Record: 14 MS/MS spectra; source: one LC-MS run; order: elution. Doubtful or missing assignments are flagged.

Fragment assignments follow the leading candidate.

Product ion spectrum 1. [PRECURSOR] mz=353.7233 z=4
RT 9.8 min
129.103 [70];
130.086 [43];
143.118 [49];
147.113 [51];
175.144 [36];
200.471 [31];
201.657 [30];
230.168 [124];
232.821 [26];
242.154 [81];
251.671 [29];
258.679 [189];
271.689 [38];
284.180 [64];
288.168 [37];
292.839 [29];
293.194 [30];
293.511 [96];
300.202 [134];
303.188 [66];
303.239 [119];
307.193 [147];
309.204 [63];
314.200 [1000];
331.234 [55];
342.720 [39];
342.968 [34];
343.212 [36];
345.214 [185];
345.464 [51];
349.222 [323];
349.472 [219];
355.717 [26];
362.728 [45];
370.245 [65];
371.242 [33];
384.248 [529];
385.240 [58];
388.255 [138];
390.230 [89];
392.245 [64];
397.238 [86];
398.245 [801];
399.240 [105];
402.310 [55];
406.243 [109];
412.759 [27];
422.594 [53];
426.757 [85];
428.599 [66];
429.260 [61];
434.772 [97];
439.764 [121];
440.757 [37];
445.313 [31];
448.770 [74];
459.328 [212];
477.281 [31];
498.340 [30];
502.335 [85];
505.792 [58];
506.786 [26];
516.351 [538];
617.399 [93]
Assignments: none made
Best candidate: unidentified

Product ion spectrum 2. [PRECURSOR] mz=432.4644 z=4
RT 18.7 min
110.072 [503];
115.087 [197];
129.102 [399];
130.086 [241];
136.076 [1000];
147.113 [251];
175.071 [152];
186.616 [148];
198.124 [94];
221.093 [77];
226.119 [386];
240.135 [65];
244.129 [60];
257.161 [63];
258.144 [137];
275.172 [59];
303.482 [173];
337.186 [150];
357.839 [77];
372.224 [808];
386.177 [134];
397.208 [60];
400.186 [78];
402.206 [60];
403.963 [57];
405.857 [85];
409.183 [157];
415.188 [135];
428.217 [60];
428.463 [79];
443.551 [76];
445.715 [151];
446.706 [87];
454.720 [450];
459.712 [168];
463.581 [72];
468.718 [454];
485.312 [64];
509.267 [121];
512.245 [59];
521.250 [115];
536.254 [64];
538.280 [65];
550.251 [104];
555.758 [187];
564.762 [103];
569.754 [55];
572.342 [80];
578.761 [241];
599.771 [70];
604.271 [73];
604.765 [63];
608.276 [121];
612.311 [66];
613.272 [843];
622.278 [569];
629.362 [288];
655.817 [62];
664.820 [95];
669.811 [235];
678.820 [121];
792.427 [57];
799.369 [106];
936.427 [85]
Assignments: none made
Best candidate: not identified
Some peaks fit a peptide that may have been co-isolated: DSHTRTTHYGSLPQK, 4+, precursor 432.72. Ions: 147.113 -> y1, 275.172 -> y2, 372.224 -> y3, 485.312 -> y4, 572.342 -> y5, 629.362 -> y6, 792.427 -> y7, 799.369 -> b7, 936.427 -> b8

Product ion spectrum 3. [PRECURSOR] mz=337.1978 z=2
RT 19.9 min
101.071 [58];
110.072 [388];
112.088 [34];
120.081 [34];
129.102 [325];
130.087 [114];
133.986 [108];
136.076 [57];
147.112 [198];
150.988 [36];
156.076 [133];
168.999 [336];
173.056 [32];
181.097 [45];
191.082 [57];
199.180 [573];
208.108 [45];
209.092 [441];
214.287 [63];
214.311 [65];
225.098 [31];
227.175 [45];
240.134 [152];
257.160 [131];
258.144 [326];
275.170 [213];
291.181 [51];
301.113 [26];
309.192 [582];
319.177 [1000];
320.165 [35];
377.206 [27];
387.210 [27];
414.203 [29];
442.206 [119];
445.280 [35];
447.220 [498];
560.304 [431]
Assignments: none made
Best candidate: no reliable match

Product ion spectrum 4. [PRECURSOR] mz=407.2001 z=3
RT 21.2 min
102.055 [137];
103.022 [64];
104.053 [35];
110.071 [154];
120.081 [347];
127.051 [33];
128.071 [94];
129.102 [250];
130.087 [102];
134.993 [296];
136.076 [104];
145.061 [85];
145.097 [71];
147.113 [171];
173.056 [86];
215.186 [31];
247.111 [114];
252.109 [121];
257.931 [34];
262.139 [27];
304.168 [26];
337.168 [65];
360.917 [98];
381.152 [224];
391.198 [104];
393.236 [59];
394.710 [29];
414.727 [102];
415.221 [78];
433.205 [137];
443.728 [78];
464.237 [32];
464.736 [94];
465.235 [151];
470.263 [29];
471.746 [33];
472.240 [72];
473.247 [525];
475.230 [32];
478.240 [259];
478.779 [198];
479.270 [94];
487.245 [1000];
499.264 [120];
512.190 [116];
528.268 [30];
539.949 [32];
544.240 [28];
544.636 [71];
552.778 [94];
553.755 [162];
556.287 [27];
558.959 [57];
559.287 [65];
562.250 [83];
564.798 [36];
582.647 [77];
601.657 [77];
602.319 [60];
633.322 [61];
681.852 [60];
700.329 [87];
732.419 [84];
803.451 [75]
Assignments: none made
Best candidate: no reliable match

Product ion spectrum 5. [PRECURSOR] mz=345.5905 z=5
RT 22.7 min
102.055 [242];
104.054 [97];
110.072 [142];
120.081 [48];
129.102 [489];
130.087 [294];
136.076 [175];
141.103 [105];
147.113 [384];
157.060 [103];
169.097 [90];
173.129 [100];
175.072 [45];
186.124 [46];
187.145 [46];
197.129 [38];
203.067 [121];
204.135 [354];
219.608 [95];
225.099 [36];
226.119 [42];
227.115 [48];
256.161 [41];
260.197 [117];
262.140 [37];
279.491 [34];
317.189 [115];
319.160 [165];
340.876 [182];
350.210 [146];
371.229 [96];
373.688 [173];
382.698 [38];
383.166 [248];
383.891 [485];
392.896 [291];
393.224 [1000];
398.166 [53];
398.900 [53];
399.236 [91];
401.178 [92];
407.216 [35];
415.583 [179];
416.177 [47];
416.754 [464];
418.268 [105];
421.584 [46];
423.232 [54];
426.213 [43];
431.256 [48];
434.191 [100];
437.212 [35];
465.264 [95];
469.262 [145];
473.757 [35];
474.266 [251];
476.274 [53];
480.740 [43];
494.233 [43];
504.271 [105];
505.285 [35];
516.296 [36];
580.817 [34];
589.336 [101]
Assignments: none made
Best candidate: no reliable match

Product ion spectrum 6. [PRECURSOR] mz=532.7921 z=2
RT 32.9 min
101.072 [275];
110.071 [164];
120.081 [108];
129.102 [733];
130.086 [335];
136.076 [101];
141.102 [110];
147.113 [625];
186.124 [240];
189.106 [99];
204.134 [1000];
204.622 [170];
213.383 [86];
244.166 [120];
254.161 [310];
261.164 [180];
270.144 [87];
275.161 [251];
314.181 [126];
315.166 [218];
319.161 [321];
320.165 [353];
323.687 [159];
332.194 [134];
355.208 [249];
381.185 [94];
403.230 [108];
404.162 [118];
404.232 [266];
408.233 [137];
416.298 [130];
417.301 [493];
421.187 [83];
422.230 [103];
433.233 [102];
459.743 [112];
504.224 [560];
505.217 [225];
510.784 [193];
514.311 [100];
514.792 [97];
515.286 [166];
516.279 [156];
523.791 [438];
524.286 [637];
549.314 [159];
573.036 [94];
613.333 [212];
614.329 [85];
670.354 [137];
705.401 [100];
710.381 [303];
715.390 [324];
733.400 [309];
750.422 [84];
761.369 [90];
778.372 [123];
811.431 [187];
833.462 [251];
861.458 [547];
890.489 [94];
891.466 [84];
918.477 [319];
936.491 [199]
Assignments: none made
Best candidate: not identified

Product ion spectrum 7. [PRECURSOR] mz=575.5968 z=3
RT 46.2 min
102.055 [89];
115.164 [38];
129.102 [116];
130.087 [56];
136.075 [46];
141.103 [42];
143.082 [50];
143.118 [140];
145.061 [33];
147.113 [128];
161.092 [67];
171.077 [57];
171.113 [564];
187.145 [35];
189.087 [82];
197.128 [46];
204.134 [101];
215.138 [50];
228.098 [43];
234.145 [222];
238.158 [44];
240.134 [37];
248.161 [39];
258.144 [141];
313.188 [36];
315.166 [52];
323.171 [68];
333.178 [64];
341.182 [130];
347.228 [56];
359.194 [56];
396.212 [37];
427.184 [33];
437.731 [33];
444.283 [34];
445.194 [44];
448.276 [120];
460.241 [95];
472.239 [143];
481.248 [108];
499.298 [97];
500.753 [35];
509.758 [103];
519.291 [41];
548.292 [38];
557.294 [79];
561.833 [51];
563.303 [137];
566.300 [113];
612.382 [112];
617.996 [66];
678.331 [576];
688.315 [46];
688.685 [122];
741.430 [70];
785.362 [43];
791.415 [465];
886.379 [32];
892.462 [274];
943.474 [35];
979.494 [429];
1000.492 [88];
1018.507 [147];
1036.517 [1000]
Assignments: none made
Best candidate: unknown
Some peaks fit a peptide that may have been co-isolated: IGSTIDDTISK, 2+, precursor 575.31. Ions: 147.113 -> y1, 171.113 -> b2, 234.145 -> y2, 258.144 -> b3, 347.228 -> y3, 359.194 -> b4, 448.276 -> y4, 563.303 -> y5, 678.331 -> y6, 791.415 -> y7, 892.462 -> y8, 979.494 -> y9, 1036.517 -> y10

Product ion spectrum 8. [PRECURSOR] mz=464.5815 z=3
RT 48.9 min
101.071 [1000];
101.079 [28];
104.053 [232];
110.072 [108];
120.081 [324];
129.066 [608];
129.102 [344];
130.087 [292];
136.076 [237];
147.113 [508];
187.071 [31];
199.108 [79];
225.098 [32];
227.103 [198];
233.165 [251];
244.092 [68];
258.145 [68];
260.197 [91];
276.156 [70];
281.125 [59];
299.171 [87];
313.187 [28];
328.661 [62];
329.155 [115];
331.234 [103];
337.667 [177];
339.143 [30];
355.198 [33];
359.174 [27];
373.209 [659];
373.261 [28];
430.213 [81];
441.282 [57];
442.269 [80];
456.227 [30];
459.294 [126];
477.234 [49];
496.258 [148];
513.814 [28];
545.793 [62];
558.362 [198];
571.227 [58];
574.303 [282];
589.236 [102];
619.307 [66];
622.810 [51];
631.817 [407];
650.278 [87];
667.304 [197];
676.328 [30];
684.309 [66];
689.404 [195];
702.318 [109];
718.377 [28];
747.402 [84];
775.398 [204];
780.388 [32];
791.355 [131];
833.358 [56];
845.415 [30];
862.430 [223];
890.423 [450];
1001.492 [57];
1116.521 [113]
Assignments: none made
Best candidate: no confident match
Some peaks fit a peptide that may have been co-isolated: YSHNSLMVQAIK, 3+, precursor 464.25. Ions: 147.113 -> y1, 260.197 -> y2, 331.234 -> y3, 459.294 -> y4, 558.362 -> y5, 589.236 -> b5, 689.404 -> y6, 702.318 -> b6, 833.358 -> b7

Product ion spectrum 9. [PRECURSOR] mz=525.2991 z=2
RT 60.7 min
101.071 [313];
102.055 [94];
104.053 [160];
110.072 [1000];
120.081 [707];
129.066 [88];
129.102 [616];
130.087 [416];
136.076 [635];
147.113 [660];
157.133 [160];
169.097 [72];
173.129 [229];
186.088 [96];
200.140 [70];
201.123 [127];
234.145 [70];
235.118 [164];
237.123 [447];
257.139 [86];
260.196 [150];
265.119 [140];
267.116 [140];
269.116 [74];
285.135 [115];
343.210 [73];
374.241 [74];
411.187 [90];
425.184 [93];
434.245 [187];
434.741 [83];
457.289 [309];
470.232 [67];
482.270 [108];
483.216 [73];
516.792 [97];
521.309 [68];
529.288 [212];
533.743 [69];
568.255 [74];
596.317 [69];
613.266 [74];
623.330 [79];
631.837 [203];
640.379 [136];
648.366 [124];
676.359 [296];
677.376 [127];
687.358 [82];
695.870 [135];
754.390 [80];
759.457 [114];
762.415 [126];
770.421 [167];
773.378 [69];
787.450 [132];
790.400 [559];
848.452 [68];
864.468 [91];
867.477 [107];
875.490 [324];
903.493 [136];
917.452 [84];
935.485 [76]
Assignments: 120.081 -> imm. F, 129.102 -> y1-H2O, 130.087 -> y1-NH3, 147.113 -> y1, 260.196 -> y2, 343.210 -> b3, 374.241 -> y3, 521.309 -> y4, 529.288 -> b4, 648.366 -> a5, 676.359 -> b5, 773.378 -> b6-NH3, 790.400 -> b6, 875.490 -> a7, 903.493 -> b7
Best candidate: RSVWFNLK
Probability: 0.85
Other possibilities: something unlisted (prob. 0.15)

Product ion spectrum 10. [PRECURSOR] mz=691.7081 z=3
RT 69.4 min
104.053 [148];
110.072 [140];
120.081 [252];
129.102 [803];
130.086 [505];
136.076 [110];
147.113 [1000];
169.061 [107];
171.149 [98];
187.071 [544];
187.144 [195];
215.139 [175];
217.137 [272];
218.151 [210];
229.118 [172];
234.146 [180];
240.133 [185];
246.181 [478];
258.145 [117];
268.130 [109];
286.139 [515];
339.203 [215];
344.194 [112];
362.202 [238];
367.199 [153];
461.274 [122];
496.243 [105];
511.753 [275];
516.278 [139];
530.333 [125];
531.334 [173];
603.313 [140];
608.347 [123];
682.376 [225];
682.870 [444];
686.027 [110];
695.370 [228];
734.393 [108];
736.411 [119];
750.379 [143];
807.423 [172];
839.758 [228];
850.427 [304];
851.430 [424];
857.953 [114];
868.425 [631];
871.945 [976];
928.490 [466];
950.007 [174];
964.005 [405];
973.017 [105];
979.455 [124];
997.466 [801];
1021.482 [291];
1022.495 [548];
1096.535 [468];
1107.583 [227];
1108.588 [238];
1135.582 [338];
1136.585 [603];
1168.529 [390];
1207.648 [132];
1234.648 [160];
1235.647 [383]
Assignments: 129.102 -> y1-H2O, 130.086 -> y1-NH3, 147.113 -> y1, 218.151 -> y2, 686.027 -> precursor-NH3+++, 807.423 -> b14++, 871.945 -> b15++, 928.490 -> b16++, 964.005 -> b17++
Best candidate: ASSEVERQRWVTALELAK
Probability: 0.60
Other possibilities: something unlisted (prob. 0.40)

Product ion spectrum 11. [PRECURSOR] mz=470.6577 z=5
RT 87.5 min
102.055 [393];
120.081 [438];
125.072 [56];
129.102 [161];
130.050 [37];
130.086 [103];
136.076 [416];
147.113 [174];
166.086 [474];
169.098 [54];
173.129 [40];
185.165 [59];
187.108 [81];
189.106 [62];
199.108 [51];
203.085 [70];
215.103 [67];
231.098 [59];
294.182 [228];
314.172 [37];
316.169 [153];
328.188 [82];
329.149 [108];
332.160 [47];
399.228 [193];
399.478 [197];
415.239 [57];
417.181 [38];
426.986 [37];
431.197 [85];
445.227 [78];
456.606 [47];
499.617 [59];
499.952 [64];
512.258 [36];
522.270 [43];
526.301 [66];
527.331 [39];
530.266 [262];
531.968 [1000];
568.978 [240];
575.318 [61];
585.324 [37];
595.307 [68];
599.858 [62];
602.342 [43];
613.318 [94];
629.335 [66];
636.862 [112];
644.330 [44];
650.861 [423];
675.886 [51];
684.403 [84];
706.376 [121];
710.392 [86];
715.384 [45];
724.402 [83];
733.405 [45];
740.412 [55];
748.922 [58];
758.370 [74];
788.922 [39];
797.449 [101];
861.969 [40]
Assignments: none made
Best candidate: unassigned

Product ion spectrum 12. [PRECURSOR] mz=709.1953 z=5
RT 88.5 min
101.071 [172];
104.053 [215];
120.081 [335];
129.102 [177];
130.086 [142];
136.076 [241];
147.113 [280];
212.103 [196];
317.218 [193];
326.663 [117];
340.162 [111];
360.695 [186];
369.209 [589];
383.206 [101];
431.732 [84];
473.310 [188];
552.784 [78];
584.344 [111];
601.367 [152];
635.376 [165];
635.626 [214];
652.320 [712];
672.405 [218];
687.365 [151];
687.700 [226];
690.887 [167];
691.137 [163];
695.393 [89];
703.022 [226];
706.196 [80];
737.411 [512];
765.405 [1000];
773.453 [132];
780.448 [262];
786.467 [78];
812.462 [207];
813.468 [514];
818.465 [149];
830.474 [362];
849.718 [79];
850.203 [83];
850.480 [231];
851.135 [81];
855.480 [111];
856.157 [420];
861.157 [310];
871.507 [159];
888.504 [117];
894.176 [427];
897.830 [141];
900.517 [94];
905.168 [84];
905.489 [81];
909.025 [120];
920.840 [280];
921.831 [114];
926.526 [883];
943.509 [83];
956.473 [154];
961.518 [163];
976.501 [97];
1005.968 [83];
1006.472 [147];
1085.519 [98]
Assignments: none made
Best candidate: no peptide assigned

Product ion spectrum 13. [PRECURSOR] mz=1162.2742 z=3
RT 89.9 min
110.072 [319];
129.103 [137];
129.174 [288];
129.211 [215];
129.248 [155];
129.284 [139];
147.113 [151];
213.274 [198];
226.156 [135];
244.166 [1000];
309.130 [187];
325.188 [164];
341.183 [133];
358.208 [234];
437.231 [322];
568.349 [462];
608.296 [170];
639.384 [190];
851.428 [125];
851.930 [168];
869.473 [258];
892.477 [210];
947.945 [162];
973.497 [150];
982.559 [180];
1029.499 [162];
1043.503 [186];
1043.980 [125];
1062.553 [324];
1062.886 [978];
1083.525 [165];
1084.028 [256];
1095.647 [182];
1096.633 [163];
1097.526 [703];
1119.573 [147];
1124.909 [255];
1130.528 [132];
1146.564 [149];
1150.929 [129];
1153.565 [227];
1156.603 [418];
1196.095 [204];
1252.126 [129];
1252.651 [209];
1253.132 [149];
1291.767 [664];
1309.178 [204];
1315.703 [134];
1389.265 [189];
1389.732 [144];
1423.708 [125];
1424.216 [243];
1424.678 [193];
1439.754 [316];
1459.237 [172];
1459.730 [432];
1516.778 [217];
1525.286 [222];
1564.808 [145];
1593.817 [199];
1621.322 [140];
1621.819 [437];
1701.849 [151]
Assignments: none made
Best candidate: unassigned

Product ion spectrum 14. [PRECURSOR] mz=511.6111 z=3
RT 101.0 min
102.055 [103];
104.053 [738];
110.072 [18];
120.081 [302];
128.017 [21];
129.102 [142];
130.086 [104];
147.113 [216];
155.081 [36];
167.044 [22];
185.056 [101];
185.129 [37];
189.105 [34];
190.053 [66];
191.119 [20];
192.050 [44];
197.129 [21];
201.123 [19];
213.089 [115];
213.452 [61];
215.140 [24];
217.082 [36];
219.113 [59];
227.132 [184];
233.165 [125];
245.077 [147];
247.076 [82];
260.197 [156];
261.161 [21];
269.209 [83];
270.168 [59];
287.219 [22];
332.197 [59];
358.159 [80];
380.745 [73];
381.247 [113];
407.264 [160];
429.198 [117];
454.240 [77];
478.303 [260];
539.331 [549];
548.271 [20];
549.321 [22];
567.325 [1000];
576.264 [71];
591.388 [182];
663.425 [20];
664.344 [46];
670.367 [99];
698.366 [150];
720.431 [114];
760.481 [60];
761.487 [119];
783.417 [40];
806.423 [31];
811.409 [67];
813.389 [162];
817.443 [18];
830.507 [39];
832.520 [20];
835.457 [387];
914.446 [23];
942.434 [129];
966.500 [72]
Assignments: none made
Best candidate: no confident match

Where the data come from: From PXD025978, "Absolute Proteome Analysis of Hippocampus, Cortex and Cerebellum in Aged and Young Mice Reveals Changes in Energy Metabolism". Organism: Mus musculus. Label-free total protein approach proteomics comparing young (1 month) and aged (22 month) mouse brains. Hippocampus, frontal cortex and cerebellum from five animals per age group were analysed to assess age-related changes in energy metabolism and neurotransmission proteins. Sample conditions: strain: C57BL/10J; extract: SDS lysate, MED FASP LysC and trypsin digest. The protein sample was treated with trypsin for digestion. Acquired on Q Exactive HF with HCD.